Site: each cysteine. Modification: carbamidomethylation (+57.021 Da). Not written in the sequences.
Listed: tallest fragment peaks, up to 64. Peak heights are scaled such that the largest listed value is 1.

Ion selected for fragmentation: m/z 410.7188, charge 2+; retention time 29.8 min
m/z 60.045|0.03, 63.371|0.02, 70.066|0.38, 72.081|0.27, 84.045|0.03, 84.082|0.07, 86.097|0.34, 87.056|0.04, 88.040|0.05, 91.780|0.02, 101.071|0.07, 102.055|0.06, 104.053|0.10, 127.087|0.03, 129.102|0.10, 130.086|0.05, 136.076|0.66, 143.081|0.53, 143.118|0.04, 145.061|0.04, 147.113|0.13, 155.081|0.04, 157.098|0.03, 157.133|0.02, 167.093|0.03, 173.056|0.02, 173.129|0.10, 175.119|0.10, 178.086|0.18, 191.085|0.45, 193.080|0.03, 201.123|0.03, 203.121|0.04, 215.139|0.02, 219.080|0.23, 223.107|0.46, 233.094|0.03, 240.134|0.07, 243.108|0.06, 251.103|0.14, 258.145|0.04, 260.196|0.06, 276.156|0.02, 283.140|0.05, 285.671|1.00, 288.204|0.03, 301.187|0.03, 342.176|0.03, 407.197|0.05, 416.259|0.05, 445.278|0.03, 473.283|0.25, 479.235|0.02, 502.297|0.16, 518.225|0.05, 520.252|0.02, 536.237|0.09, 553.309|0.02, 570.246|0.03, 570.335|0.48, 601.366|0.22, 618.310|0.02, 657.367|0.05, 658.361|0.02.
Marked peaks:
- 285.67: y5++
- 136.08: imm(Y)
- 570.34: y5
- 223.11: a2
- 70.07: imm(P)
- 86.10: imm(L/I)
- 473.28: y4
- 251.10: b2
- 175.12: y1
- 101.07: imm(Q)
- 416.26: y3
- 657.37: y6
- 283.14: internal-PGQ
- 155.08: internal-PG
- 60.05: imm(S)
- 84.05: imm(Q-NH3)
- 233.09: b2-H2O
- 288.20: y2
- 127.09: internal-PG-CO
- 553.31: y5-NH3
Best candidate: YSPGQLR
Certainty: almost certain
Formula: C36H57N11O11 | Matched intensity: 53% | Source protein: Matrix-remodeling-associated protein 7 (Mxra7, Q9CZH7) | Location: 117-123 | Taxon: Mus musculus | Order taken from the database: none

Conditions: The sample derives from Mus musculus. Experimental condition: material: retina; genotype: wild type; health: healthy; time: postnatal day 38; setting: dark rearing to postnatal day 28, then cyclic light rearing for 9 days; sex: male. The digest was prepared with trypsin. Spectra were recorded on Q Exactive using HCD fragmentation.